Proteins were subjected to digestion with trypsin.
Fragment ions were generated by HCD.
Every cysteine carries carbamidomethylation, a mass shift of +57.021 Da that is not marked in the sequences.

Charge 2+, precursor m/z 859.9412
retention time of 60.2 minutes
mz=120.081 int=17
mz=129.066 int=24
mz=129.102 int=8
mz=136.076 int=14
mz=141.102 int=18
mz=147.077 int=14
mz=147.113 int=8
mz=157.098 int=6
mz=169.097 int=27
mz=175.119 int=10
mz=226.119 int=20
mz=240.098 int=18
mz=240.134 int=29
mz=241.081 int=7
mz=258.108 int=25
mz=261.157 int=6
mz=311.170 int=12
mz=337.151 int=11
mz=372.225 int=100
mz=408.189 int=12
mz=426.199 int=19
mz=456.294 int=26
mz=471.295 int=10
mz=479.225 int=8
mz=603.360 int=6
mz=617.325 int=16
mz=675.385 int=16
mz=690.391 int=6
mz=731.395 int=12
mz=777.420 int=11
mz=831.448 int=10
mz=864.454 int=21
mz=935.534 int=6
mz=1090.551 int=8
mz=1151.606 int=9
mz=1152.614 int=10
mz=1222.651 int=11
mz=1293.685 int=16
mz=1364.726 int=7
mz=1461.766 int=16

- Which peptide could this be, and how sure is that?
  EQPAAADTFLGFVPQK
Est. probability: 99%

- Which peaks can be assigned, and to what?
  147.11 is y1, 372.23 is y3, 471.30 is y4, 675.39 is y6, 935.53 is y8, 1151.61 is y10, 1222.65 is y11, 1293.69 is y12, 1364.73 is y13, 1461.77 is y14, 731.40 is y14++, 258.11 is b2, 426.20 is b4, 129.10 is y1-H2O, 240.10 is b2-H2O, 241.08 is b2-NH3, 337.15 is b3-H2O, 408.19 is b4-H2O, 479.23 is b5-H2O, 141.10 is PA-CO internal, 169.10 is PA internal, 226.12 is QP internal, 240.13 is PAA internal, 311.17 is PAAA internal, 120.08 is F immonium, 1152.61 is y10 iso1

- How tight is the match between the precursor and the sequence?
  Theoretical m/z 859.9410; mass error +0.2 ppm.

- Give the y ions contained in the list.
  y1, y3, y4, y6, y8, y10, y11, y12, y13 and y14.

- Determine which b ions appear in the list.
  b2 and b4.